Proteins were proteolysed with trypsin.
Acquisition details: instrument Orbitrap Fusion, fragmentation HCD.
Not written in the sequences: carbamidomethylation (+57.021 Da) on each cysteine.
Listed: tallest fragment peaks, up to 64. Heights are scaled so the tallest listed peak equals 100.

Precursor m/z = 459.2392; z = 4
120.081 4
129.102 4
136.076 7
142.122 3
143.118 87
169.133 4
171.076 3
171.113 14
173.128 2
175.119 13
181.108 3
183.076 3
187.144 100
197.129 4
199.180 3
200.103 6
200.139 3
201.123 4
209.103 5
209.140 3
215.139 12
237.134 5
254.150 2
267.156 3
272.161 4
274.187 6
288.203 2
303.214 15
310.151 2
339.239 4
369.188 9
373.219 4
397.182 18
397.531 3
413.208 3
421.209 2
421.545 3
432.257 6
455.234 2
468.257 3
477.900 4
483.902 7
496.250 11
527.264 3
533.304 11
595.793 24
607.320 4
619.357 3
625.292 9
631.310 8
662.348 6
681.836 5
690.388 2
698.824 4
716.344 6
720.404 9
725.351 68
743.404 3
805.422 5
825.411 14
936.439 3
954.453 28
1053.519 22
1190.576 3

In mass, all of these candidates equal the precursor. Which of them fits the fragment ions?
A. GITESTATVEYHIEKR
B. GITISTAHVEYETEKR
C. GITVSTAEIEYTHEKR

B: GITISTAHVEYETEKR. The b and y ion matches total 5 for A, 21 for B and 5 for C.

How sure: 99%
Labelled peaks:
175.12,y_1
303.21,y_2
432.26,y_3
533.30,y_4
267.16,y_4^2
662.35,y_5
825.41,y_6
413.21,y_6^2
954.45,y_7
1053.52,y_8
527.26,y_8^2
1190.58,y_9
595.79,y_9^2
397.53,y_9^3
631.31,y_10^2
421.21,y_10^3
681.84,y_11^2
725.35,y_12^2
483.90,y_12^3
171.11,b_2
272.16,b_3
936.44,y_7-H2O
716.34,y_12-H2O^2
254.15,b_3-H2O
143.12,a_2
173.13,internal IS-CO
181.11,internal AH-CO
187.14,internal IT-CO
197.13,internal IT-H2O
201.12,internal IS
209.10,internal AH
209.14,internal HV-CO
215.14,internal IT
237.13,internal HV
310.15,internal TAH
397.18,internal STAH
136.08,imm Y
421.55,y_10^3 M+1